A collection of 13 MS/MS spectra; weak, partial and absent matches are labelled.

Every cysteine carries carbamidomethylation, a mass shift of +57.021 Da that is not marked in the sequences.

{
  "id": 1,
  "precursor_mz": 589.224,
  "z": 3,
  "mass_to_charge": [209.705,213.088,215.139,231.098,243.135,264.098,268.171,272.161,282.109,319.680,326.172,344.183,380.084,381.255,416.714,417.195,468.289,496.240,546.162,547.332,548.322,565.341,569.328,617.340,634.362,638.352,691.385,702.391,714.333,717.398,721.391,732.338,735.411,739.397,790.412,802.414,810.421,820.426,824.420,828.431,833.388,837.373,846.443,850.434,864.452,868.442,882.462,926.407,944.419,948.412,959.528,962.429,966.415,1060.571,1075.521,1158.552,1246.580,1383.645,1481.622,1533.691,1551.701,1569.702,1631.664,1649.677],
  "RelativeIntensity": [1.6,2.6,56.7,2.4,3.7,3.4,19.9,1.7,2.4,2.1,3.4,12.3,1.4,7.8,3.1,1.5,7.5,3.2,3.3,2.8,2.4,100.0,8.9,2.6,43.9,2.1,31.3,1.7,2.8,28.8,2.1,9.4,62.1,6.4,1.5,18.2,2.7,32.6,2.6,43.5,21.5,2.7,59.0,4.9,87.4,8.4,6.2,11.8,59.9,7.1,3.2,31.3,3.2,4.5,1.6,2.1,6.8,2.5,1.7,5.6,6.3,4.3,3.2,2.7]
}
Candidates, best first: no confident match
Measured neutral mass: 1764.650 Da

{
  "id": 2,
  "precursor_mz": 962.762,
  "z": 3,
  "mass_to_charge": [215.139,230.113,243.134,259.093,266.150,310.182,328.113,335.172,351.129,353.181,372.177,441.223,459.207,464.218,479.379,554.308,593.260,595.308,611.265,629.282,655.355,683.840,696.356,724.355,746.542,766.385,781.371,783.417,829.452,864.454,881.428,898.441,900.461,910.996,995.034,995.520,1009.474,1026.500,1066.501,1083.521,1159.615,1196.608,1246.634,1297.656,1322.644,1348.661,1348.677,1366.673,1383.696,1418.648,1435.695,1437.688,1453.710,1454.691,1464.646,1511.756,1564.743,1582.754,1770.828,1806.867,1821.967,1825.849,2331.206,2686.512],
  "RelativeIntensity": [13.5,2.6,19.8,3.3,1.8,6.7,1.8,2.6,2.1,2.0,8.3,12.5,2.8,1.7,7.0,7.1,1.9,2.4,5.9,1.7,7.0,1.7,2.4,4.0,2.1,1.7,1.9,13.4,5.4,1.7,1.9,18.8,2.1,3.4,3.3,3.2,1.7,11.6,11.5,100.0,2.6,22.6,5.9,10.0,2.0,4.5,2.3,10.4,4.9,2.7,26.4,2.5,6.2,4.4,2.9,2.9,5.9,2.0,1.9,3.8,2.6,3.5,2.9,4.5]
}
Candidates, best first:
1. ELSENTPHLS[Phospho]DEALM[Oxidation]GLS[Phospho]VRELNR - less likely
2. ELSENT[Phospho]PHLSDEALM[Oxidation]GLS[Phospho]VRELNR - less likely
3. LPQEEEEGPGAGDESSCGTGGGTHRRSK selected as M+1 - less likely
Measured neutral mass: 2885.264 Da
Annotated peaks (best match): 215.14 a(2), 243.13 b(2), 266.15 y(4)++, 459.21 b(4), 683.84 y(11)-NH3++, 1009.47 y(17)-H3PO4++, 1366.67 y(11)-NH3, 1383.70 y(11), 1437.69 y(12)-NH3, 1454.69 y(12)

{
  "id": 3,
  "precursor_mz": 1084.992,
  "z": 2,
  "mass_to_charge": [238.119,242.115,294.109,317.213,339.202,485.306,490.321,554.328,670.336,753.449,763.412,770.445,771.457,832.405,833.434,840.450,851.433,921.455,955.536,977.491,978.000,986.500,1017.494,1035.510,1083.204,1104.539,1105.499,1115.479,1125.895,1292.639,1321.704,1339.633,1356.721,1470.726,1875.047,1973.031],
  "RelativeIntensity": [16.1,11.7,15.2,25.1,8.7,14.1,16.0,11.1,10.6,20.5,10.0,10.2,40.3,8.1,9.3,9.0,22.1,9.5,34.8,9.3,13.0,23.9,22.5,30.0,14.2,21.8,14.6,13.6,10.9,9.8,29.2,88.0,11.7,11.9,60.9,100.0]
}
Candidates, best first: unknown
Measured neutral mass: 2167.969 Da

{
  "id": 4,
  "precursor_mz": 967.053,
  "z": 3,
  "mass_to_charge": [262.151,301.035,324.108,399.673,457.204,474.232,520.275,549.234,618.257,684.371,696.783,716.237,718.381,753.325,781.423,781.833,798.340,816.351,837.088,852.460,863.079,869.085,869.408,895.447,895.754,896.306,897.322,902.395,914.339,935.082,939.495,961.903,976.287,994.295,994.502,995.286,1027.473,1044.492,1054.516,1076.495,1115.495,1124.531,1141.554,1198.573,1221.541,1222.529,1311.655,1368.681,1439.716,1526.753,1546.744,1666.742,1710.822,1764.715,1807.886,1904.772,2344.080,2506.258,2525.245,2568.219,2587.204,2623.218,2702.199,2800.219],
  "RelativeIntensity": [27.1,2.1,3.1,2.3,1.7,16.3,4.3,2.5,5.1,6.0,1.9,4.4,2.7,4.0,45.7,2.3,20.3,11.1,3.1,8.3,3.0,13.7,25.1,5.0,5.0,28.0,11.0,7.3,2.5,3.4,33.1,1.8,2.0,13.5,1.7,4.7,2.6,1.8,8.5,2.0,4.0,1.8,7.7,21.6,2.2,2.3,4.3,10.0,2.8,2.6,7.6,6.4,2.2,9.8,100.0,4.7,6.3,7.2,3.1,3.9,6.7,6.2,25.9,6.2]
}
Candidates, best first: no peptide assigned
Measured neutral mass: 2898.137 Da

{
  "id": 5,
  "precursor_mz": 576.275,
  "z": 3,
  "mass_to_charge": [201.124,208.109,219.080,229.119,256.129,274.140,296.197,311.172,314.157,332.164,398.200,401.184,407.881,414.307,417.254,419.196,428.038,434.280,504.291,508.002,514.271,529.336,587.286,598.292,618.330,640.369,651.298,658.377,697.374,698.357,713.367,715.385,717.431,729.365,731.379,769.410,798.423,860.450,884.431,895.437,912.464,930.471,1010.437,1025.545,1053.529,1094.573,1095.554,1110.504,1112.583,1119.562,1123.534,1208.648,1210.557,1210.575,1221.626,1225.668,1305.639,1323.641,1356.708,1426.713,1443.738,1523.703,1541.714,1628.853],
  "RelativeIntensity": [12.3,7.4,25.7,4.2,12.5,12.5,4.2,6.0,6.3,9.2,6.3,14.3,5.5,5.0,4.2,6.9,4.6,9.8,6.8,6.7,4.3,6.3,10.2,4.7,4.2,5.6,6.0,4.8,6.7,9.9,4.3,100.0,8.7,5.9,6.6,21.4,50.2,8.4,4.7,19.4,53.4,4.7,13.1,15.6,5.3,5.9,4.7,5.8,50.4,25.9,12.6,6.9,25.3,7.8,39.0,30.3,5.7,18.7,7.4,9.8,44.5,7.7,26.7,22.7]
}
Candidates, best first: no confident match
Measured neutral mass: 1725.803 Da

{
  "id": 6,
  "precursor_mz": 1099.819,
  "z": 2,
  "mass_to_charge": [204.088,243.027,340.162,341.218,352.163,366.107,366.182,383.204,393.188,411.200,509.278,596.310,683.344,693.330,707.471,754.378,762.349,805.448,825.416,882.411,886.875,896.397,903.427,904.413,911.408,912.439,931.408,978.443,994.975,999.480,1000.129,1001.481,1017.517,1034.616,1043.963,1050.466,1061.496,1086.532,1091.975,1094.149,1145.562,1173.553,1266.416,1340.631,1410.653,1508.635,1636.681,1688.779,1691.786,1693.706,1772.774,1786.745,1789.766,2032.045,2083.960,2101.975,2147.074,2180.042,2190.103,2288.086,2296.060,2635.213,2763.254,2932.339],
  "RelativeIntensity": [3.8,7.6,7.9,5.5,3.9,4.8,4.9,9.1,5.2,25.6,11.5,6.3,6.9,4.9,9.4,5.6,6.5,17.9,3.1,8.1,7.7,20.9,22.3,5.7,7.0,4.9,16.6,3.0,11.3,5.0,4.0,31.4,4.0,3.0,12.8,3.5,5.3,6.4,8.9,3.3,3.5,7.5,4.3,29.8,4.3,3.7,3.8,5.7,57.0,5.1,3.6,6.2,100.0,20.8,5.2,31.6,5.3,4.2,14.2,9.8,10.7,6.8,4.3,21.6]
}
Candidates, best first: unidentified
Measured neutral mass: 2197.623 Da

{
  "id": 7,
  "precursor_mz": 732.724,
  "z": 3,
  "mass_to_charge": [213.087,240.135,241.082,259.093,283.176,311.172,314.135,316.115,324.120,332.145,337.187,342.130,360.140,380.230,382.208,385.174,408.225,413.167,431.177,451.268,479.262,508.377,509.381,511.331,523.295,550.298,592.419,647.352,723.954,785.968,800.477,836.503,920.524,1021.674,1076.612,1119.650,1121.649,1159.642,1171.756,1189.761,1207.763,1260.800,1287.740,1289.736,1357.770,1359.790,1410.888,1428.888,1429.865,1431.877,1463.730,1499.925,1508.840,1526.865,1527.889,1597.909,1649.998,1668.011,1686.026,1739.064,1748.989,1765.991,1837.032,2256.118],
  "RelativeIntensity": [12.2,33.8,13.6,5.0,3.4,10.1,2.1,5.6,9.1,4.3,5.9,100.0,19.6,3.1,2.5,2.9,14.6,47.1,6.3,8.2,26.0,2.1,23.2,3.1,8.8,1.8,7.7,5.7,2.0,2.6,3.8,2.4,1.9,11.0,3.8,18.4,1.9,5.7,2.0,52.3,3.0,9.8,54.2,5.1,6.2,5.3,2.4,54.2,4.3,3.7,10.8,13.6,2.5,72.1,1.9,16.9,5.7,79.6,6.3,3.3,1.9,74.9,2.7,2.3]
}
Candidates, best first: unassigned
Measured neutral mass: 2195.150 Da

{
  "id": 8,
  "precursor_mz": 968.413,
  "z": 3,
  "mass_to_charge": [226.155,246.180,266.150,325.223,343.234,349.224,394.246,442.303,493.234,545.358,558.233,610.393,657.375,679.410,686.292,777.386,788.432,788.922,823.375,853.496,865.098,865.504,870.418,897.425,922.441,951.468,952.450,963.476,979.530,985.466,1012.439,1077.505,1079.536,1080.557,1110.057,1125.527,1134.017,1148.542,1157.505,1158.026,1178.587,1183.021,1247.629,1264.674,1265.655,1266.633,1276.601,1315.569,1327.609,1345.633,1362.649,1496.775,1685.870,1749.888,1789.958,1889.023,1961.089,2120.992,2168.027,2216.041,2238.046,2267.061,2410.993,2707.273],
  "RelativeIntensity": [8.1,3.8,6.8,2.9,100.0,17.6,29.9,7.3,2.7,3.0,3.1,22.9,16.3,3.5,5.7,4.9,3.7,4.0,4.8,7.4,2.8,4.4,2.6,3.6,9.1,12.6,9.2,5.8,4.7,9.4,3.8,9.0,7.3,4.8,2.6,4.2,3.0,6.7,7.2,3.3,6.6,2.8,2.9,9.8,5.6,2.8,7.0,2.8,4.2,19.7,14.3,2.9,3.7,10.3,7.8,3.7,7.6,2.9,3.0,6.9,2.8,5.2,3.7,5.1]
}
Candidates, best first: unassigned
Measured neutral mass: 2902.217 Da

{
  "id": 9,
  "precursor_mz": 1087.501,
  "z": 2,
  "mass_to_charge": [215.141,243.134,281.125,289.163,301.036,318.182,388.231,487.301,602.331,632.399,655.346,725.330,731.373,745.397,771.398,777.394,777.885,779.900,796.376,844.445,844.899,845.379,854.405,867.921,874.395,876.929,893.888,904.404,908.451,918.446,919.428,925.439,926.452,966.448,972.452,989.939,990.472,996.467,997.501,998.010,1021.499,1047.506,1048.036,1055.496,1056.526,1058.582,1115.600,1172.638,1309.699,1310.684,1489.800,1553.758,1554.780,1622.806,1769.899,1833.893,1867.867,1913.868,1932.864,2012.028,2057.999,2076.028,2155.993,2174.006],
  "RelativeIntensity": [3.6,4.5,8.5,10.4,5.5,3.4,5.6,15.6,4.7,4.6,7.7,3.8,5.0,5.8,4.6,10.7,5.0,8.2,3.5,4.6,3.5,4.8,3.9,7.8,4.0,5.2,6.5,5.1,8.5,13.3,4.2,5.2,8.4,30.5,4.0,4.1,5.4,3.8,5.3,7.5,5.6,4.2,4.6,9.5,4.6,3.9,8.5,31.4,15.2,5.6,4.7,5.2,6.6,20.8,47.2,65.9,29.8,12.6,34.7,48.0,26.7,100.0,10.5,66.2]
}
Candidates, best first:
1. LEPNS[Phospho]PM[Oxidation]HGGTLLEDVVGGR - almost certain
Calculated mass: 2172.9875 Da
Backbone bonds with an ion: 12 of 19
Measured neutral mass: 2172.987 Da
Annotated peaks: 215.14 a(2), 243.13 b(2), 289.16 y(3), 388.23 y(4), 487.30 y(5), 602.33 y(6), 655.35 y(13)++, 731.37 y(7), 745.40 y(15)-CH4SO++, 777.39 y(15)++, 844.45 y(8), 844.90 b(16)-H3PO4++, 893.89 b(16)++, 904.40 b(8)-H3PO4, 966.45 y(18)++, 1058.58 y(10), 1115.60 y(11), 1172.64 y(12), 1309.70 y(13), 1553.76 y(15), 1622.81 y(16)-H3PO4, 1833.89 y(18)-H3PO4, 1867.87 y(18)-CH4SO, 1913.87 y(18)-H2O, 2174.01 p

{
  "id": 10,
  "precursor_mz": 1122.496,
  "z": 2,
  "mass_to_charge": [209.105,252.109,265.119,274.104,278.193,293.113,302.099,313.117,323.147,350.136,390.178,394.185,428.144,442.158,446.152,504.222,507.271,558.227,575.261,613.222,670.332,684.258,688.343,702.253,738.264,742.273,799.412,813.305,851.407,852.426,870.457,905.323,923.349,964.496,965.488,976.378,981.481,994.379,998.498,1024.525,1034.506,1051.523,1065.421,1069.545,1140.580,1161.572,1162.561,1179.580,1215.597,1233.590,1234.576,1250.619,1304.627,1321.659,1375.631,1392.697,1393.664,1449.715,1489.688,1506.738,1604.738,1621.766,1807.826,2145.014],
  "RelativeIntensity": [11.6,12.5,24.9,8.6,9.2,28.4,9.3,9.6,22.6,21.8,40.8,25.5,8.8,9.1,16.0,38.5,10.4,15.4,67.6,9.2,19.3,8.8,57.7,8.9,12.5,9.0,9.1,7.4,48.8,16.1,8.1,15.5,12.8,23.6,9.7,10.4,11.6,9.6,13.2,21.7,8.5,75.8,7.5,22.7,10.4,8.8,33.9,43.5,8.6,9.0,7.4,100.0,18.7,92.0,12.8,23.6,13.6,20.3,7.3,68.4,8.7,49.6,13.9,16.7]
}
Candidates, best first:
1. YEGSGEDGGAAAQSLYIANHAY - almost certain
Calculated mass: 2242.9767 Da
Backbone bonds with an ion: 17 of 21
Measured neutral mass: 2242.977 Da
Annotated peaks: 209.11 internal-HA, 252.11 internal-NH, 265.12 a(2), 274.10 internal-EGS, 293.11 b(2), 302.10 internal-GED, 323.15 internal-ANH, 350.14 b(3), 390.18 y(3), 394.19 internal-ANHA, 504.22 y(4), 558.23 y(5)-NH3, 575.26 y(5), 688.34 y(6), 738.26 b(7), 851.41 y(7), 905.32 b(10)-H2O, 923.35 b(10), 964.50 y(8), 994.38 b(11), 1034.51 y(9)-NH3, 1051.52 y(9), 1065.42 b(12), 1161.57 y(10)-H2O, 1162.56 y(10)-NH3, 1179.58 y(10), 1233.59 y(11)-NH3, 1250.62 y(11), 1304.63 y(12)-NH3, 1321.66 y(12), 1392.70 y(13), 1449.72 y(14), 1506.74 y(15), 1604.74 y(16)-NH3, 1621.77 y(16), 1807.83 y(18)

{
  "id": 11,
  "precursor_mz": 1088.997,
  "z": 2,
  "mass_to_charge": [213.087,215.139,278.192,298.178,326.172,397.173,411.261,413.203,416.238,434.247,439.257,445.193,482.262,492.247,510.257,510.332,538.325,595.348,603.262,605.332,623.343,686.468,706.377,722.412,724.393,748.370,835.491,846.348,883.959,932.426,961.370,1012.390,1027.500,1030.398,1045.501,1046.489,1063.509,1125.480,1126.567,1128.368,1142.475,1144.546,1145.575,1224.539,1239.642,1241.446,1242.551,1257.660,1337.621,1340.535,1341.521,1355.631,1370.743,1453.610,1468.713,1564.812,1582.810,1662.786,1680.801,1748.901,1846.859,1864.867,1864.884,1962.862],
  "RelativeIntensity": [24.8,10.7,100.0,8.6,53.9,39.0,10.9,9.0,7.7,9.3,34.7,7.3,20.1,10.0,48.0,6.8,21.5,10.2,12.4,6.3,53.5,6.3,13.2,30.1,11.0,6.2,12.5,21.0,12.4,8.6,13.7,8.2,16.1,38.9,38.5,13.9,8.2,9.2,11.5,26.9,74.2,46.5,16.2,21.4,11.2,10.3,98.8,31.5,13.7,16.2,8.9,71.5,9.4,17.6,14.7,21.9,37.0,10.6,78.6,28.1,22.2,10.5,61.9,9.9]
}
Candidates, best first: no reliable match
Measured neutral mass: 2175.979 Da

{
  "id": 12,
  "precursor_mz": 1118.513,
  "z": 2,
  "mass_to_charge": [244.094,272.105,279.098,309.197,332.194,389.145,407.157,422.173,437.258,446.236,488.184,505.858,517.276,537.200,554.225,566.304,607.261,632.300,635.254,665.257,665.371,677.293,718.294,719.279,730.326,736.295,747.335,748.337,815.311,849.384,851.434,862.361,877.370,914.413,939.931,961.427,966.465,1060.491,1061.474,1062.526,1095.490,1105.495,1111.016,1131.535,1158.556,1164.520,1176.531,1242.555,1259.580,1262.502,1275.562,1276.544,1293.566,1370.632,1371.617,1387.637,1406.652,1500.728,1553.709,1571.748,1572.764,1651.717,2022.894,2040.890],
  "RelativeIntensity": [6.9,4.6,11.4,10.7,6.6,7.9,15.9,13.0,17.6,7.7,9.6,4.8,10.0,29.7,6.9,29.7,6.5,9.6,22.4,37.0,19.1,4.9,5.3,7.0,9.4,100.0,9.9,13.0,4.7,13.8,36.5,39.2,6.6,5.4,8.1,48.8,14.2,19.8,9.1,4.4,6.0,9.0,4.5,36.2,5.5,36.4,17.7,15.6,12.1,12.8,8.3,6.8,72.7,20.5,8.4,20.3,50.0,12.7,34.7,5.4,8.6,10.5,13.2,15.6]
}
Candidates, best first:
1. [Gln->pyro-Glu]-QFYDQALQQAVVDDDANNAK - almost certain
Calculated mass: 2235.0080 Da
Backbone bonds with an ion: 15 of 19
Measured neutral mass: 2235.011 Da
Annotated peaks: 244.09 internal-DQ, 279.10 internal-YD, 332.19 y(3), 407.16 internal-YDQ, 422.17 b(3), 446.24 y(4), 517.28 y(5), 537.20 b(4), 554.23 internal-FYDQ, 632.30 y(6), 665.26 b(5), 718.29 b(6)-H2O, 719.28 b(6)-NH3, 736.30 b(6), 747.34 y(7), 849.38 b(7), 862.36 y(8), 961.43 y(9), 1060.49 y(10), 1105.50 b(9), 1131.54 y(11), 1176.53 b(10), 1242.56 y(12)-NH3, 1259.58 y(12), 1370.63 y(13)-NH3, 1387.64 y(13), 1500.73 y(14), 1571.75 y(15), 1572.76 y(15) isotope

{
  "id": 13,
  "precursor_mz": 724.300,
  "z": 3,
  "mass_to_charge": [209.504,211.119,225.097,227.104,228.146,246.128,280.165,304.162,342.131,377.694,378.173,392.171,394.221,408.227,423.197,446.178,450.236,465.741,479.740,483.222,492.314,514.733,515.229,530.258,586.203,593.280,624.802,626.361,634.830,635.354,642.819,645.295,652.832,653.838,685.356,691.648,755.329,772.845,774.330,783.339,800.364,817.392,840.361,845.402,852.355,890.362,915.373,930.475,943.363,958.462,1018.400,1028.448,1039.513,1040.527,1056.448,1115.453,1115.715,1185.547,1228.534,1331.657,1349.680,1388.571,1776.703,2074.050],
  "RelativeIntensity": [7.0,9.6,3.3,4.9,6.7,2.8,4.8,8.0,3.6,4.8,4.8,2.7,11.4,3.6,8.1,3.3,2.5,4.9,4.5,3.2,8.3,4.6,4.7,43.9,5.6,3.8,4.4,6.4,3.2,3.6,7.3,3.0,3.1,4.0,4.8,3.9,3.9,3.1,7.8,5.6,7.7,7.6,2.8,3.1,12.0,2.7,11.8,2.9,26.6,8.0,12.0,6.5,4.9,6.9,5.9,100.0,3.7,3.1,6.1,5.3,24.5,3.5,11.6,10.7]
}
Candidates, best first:
1. ARPS[Phospho]PGHCLPEDEDPEER - almost certain
Calculated mass: 2169.8787 Da
Backbone bonds with an ion: 9 of 17
Measured neutral mass: 2169.878 Da
Annotated peaks: 211.12 b(2)-NH3, 227.10 internal-PE, 228.15 b(2), 304.16 y(2), 342.13 internal-PED, 392.17 b(7)++, 394.22 b(4)-H3PO4, 423.20 b(8)-H3PO4++, 479.74 b(9)-H3PO4++, 530.26 y(4), 586.20 internal-PEDED, 685.36 b(7)-H3PO4, 691.65 p-H3PO4+++, 774.33 y(6), 783.34 b(7), 840.36 y(14)++, 915.37 a(8), 943.36 b(8), 958.46 b(9)-H3PO4, 1018.40 y(8), 1028.45 a(9), 1056.45 b(9), 1115.45 y(9), 1228.53 y(10), 1388.57 y(11)

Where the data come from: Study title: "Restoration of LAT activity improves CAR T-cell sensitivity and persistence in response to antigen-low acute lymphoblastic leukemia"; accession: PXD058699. The sample under study is from Homo sapiens. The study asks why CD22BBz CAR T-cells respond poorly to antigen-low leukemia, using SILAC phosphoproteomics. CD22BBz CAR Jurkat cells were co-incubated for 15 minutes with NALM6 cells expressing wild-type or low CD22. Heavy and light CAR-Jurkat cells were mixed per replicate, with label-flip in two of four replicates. The enzyme used for digestion was trypsin. The peptides were measured on Q Exactive HF-X. Processing: isotope clusters collapsed and converted to charge 1; other peaks left as measured.